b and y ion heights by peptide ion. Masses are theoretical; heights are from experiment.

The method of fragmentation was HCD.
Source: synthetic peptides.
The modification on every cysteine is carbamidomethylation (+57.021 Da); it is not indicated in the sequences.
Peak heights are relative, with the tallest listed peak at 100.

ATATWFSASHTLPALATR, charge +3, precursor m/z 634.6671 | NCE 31
173.092 | 37 [b2]
175.119 | 11 [y1]
276.167 | 3 [y2]
314.692 | 16 [y6 2+]
345.177 | 12 [b4]
347.204 | 4 [y3]
490.288 | 12 [y9 2+]
533.804 | 4 [y10 2+]
569.322 | 33 [y11 2+]
612.838 | 30 [y12 2+]
628.378 | 100 [y6]
686.373 | 60 [y13 2+]
741.462 | 20 [y7]
779.412 | 43 [y14 2+]
829.936 | 38 [y15 2+]
842.509 | 59 [y8]
865.455 | 47 [y16 2+]
979.568 | 21 [y9]
1066.600 | 14 [y10]
1224.670 | 6 [y12]

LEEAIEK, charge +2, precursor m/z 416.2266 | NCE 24
147.113 | 58 [y1]
243.134 | 52 [b2]
276.155 | 19 [y2]
389.239 | 8 [y3]
443.214 | 12 [b4]
556.298 | 6 [b5]
589.319 | 100 [y5]
718.362 | 85 [y6]

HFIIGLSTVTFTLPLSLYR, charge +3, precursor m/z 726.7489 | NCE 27
374.721 | 17 [y6 2+]
535.306 | 11 [b10 2+]
568.324 | 9 [b5]
659.364 | 9 [b12 2+]
681.408 | 8 [b6]
748.435 | 100 [y6]
749.419 | 15 [y13 2+]
768.440 | 9 [b7]
861.519 | 18 [y7]
869.488 | 8 [b8]
962.567 | 24 [y8]
968.556 | 12 [b9]
1069.604 | 6 [b10]
1109.635 | 12 [y9]
1210.683 | 18 [y10]

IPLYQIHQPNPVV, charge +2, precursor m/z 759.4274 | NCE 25
118.086 | 1 [y1]
211.144 | 23 [b2]
217.155 | 2 [y2]
314.207 | 76 [y3]
324.228 | 13 [b3]
428.250 | 4 [y4]
487.292 | 8 [b4]
497.279 | 6 [b8 2+]
525.303 | 29 [y5]
545.806 | 1 [b9 2+]
597.817 | 1 [y10 2+]
602.827 | 89 [b10 2+]
615.350 | 12 [b5]
651.354 | 67 [b11 2+]
653.362 | 7 [y6]
654.359 | 2 [y11 2+]
700.888 | 100 [b12 2+]
702.885 | 49 [y12 2+]
728.434 | 9 [b6]
790.421 | 11 [y7]
865.493 | 9 [b7]
903.505 | 6 [y8]
993.552 | 31 [b8]
1031.563 | 7 [y9]
1090.604 | 1 [b9]
1194.627 | 11 [y10]
1204.647 | 36 [b10]
1307.711 | 7 [y11]
1404.763 | 2 [y12]

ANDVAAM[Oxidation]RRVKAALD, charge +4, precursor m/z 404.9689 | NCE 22
134.045 | 14 [y1]
186.087 | 9 [b2]
247.129 | 2 [y2]
301.114 | 2 [b3]
382.885 | 1 [y10 3+]
406.564 | 21 [y11 3+]
439.587 | 15 [y12 3+]
477.929 | 84 [y13 3+]
495.277 | 1 [b14 3+]
515.944 | 100 [y14 3+]
609.343 | 3 [y11 2+]
716.390 | 1 [y13 2+]

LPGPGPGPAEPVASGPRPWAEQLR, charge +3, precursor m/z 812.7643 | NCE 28
175.119 | 50 [y1]
211.144 | 48 [b2]
268.166 | 30 [b3]
422.240 | 20 [b5]
769.410 | 46 [b17 2+]
782.423 | 84 [y14 2+]
873.446 | 32 [b10]
930.989 | 75 [y17 2+]
959.500 | 32 [y18 2+]
1008.026 | 98 [y19 2+]
1036.537 | 51 [y20 2+]
1113.574 | 100 [y22 2+]

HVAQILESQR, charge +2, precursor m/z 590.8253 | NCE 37
175.119 | 12 [y1]
237.135 | 49 [b2]
303.178 | 2 [y2]
308.172 | 5 [b3]
390.210 | 15 [y3]
436.230 | 5 [b4]
519.252 | 5 [y4]
549.314 | 3 [b5]
632.336 | 13 [y5]
662.398 | 1 [b6]
745.420 | 11 [y6]
791.441 | 1 [b7]
873.479 | 13 [y7]
944.516 | 100 [y8]
1043.584 | 27 [y9]

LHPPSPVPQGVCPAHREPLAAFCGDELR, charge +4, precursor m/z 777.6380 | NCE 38
175.119 | 28 [y1]
251.150 | 100 [b2]
266.648 | 1 [b5 2+]
288.203 | 38 [y2]
315.174 | 9 [b6 2+]
348.203 | 6 [b3]
364.708 | 1 [b7 2+]
375.166 | 4 [y6 2+]
413.235 | 2 [b8 2+]
417.246 | 42 [y3]
448.700 | 1 [y7 2+]
505.775 | 2 [b10 2+]
532.288 | 19 [b5]
589.294 | 26 [y5]
728.409 | 23 [b7]
749.325 | 26 [y6]
767.378 | 5 [y13 2+]
794.048 | 10 [y21 3+]
835.907 | 5 [y14 2+]
871.426 | 4 [y15 2+]
896.393 | 16 [y7]
919.952 | 48 [y16 2+]
953.134 | 9 [y26 3+]
967.430 | 11 [y8]
999.967 | 25 [y17 2+]
1010.542 | 7 [b10]
1038.467 | 8 [y9]
1049.501 | 3 [y18 2+]
1078.012 | 24 [y19 2+]
1142.042 | 5 [y20 2+]
1151.551 | 2 [y10]
1190.568 | 40 [y21 2+]
1248.604 | 11 [y11]
1288.628 | 9 [y23 2+]
1288.636 | 9 [b24 2+]
1332.145 | 6 [y24 2+]
1377.647 | 6 [y12]
1380.671 | 4 [y25 2+]

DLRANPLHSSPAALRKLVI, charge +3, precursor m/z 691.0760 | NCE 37
132.102 | 2 [y1]
229.118 | 3 [b2]
231.170 | 3 [y2]
285.653 | 9 [b5 2+]
334.180 | 18 [b6 2+]
385.219 | 3 [b3]
390.722 | 1 [b7 2+]
456.257 | 3 [b4]
459.251 | 29 [b8 2+]
472.349 | 2 [y4]
490.834 | 10 [y9 2+]
502.767 | 24 [b9 2+]
534.350 | 1 [y10 2+]
546.283 | 7 [b10 2+]
570.299 | 77 [b5]
577.866 | 1 [y11 2+]
628.450 | 3 [y5]
630.328 | 2 [b12 2+]
646.396 | 8 [y12 2+]
667.352 | 5 [b6]
741.535 | 4 [y6]
751.464 | 1 [y14 2+]
780.436 | 100 [b7]
800.439 | 2 [b15 2+]
812.572 | 7 [y7]
844.004 | 1 [y16 2+]
864.487 | 4 [b16 2+]
883.609 | 9 [y8]
917.495 | 6 [b8]
921.029 | 2 [b17 2+]
970.563 | 1 [b18 2+]
980.661 | 65 [y9]
1004.527 | 2 [b9]
1067.693 | 26 [y10]
1091.559 | 3 [b10]
1154.726 | 37 [y11]
1291.784 | 8 [y12]

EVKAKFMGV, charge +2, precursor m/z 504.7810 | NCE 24
118.086 | 38 [y1]
175.108 | 40 [y2]
229.118 | 21 [b2]
306.148 | 15 [y3]
357.213 | 4 [b3]
390.725 | 100 [y7 2+]
417.731 | 6 [b7 2+]
428.250 | 6 [b4]
440.260 | 95 [y8 2+]
446.241 | 33 [b8 2+]
453.217 | 10 [y4]
556.345 | 5 [b5]
581.312 | 18 [y5]
652.349 | 50 [y6]
703.414 | 5 [b6]
780.444 | 49 [y7]
834.454 | 7 [b7]
891.476 | 4 [b8]

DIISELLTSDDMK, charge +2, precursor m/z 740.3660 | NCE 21
147.113 | 15 [y1]
229.118 | 71 [b2]
342.202 | 51 [b3]
429.234 | 17 [b4]
508.207 | 20 [y4]
558.277 | 28 [b5]
595.239 | 46 [y5]
626.310 | 57 [y11 2+]
671.361 | 52 [b6]
696.287 | 100 [y6]
784.445 | 34 [b7]
809.371 | 71 [y7]
885.493 | 9 [b8]
922.455 | 54 [y8]
1051.498 | 39 [y9]
1138.530 | 96 [y10]
1202.579 | 9 [b11]
1251.614 | 38 [y11]

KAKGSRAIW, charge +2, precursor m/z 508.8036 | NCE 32
200.139 | 18 [b2]
205.097 | 15 [y1]
406.759 | 24 [b8 2+]
409.238 | 35 [y7 2+]
444.756 | 13 [y8 2+]
632.352 | 7 [y5]
689.373 | 69 [y6]
699.426 | 5 [b7]
812.510 | 8 [b8]
817.468 | 78 [y7]
888.505 | 100 [y8]